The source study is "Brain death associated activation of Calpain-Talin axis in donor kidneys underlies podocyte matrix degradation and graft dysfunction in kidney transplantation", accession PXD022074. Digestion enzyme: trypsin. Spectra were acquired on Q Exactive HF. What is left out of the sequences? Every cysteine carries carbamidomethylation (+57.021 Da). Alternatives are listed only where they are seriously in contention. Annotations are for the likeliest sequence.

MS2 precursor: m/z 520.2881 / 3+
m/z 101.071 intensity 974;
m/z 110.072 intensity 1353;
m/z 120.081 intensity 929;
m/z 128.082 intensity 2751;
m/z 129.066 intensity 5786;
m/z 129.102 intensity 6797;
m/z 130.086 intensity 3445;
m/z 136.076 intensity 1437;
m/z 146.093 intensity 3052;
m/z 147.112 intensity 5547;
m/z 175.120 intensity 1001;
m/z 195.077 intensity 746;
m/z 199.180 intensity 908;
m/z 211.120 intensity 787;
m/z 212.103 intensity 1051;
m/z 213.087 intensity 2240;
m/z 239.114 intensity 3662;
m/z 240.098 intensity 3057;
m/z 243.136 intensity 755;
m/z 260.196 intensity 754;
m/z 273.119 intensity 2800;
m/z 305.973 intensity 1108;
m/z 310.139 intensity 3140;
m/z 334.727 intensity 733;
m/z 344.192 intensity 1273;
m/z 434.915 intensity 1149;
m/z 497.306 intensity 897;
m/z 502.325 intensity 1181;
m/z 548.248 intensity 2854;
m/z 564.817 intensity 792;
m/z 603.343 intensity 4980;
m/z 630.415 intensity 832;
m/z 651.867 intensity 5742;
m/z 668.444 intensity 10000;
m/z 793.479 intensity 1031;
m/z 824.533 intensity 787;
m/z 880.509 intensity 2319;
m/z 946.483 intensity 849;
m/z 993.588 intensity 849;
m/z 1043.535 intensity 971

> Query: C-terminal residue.
That is lysine (K).

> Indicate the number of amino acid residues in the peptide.
Number of residues: 13.

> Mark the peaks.
147.11 = y1+; 260.20 = y2+; 502.33 = y4+; 630.42 = y5+; 793.48 = y6+; 880.51 = y7+; 993.59 = y8+; 497.31 = y8++; 603.34 = y10++; 651.87 = y11++; 434.92 = y11+++; 129.10 = y1-H2O+; 130.09 = y1-NH3+; 239.11 = b2-H2O+; 240.10 = b2-NH3+; 548.25 = b5-H2O+; 101.07 = a1+; 213.09 = int(PD); 310.14 = int(PPD); 136.08 = imm Y

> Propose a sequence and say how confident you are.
{"QQPPDISYKELLK": 0.99}